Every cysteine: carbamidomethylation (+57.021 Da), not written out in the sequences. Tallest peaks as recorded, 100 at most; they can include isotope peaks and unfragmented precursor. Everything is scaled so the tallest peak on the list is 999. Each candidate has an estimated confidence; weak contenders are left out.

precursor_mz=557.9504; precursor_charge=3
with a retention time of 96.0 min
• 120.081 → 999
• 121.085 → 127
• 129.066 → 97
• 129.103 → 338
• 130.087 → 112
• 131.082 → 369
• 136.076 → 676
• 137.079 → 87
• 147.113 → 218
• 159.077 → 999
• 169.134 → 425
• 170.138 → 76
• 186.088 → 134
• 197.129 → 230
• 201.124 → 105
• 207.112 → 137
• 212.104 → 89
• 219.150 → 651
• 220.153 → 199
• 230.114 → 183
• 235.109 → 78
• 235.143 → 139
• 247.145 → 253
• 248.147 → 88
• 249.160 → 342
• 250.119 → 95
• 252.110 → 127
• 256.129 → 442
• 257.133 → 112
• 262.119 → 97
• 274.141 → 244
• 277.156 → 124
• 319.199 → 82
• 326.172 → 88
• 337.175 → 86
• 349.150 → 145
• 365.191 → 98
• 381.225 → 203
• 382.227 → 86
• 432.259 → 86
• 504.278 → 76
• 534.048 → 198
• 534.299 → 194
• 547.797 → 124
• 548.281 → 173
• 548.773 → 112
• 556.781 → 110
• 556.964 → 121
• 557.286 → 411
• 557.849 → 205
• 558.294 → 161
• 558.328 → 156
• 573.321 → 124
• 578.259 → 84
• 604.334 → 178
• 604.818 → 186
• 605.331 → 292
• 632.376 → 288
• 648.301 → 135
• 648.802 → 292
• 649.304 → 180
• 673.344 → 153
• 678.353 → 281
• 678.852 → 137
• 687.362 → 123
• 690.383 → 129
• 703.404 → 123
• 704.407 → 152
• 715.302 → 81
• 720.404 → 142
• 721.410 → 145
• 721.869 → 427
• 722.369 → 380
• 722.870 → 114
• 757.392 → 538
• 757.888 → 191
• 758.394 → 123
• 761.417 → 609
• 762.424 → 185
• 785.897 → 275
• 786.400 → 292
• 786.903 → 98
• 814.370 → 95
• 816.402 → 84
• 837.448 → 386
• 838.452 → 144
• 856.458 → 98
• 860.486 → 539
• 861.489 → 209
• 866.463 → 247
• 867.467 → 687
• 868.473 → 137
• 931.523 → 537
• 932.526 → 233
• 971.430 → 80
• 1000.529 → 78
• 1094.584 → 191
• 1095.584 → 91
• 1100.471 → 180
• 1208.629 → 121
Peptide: TGASFNYAVESIREK, confident
Chemical formula: C73H114N20O25
Theoretical neutral mass: 1670.8264 Da
Precursor error: +1.8 ppm
Backbone bonds with an ion: 12 of 14
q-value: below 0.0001
Protein match: Ribosome-releasing factor 2, mitochondrial (Gfm2, Q8R2Q4)
Residues: 200-214
Measured neutral mass: 1670.829 Da
Residues whose order the peaks leave open: S11-I12, R13-E14
Fragment matches:
  147.113 y1
  432.259 y3
  632.376 y5
  761.417 y6
  860.486 y7
  931.523 y8
  1094.584 y9
  547.797 y9++
  1208.629 y10
  604.818 y10++
  678.353 y11++
  721.869 y12++
  757.392 y13++
  785.897 y14++
  159.077 b2
  230.114 b3
  578.259 b6
  129.103 y1-H2O
  130.087 y1-NH3
  212.104 b3-H2O
  131.082 a2
  129.066 int(GA)
  201.124 int(SI)
  207.112 int(SF-CO)
  235.109 int(SF)
  262.119 int(FN)
  349.150 int(SFN)
  120.081 imm. F
  136.076 imm. Y
  121.085 imm. F iso1
  137.079 imm. Y iso1
  678.852 y11++ iso1
  722.369 y12++ iso1
  722.870 y12++ iso2
  757.888 y13++ iso1
  758.394 y13++ iso2
  762.424 y6 iso1
  786.400 y14++ iso1
  786.903 y14++ iso2
  861.489 y7 iso1
  932.526 y8 iso1
  1095.584 y9 iso1
Probably co-isolated: FVYVADVTAK (2+, m/z 556.80): b2 247.145, y3 319.199, y6 604.334, y7 703.404, y8 866.463

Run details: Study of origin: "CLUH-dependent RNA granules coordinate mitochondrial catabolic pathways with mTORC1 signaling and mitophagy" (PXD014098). The sample is from Mus musculus. The sample: material: primary hepatocytes; genotype: liver-specific Cluh knockout. Cleaved with trypsin. The instrument was Q Exactive, and the fragmentation method was HCD.